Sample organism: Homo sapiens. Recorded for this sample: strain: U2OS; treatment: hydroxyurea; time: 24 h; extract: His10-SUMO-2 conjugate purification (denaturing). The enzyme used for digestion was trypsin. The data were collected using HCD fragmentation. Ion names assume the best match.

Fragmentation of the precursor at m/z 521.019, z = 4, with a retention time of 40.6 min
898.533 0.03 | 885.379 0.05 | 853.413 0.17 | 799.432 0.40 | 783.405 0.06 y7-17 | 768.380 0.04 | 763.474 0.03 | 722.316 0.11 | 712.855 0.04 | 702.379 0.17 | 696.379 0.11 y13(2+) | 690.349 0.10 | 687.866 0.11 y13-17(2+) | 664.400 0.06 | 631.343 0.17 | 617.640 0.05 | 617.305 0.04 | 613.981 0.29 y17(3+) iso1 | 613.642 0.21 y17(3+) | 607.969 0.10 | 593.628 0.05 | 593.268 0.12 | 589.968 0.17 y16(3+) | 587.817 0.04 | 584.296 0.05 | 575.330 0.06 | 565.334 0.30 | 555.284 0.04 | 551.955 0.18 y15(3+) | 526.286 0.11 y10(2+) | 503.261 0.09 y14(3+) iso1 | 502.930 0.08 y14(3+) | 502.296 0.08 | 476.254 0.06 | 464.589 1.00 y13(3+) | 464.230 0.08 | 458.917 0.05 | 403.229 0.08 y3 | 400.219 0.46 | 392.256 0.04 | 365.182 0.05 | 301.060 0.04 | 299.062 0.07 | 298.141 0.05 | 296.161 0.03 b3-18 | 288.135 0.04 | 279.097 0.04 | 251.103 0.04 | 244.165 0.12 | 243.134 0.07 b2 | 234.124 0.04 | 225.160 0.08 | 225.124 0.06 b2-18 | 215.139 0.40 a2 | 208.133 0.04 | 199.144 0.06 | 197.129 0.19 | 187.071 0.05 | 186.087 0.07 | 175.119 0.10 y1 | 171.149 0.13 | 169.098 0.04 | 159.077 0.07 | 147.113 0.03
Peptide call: ELANFDPSRPGPPSGRVER [90%]
Modifications: none
Bonds covered: 8 of 18
Source protein: Lipolysis-stimulated lipoprotein receptor (LSR, Q86X29)
Protein positions: 411-429
Precursor neutral mass: 2080.047 Da
Residues the ladder does not order: E1-L2, P7-R9, P10-R16, V17-E18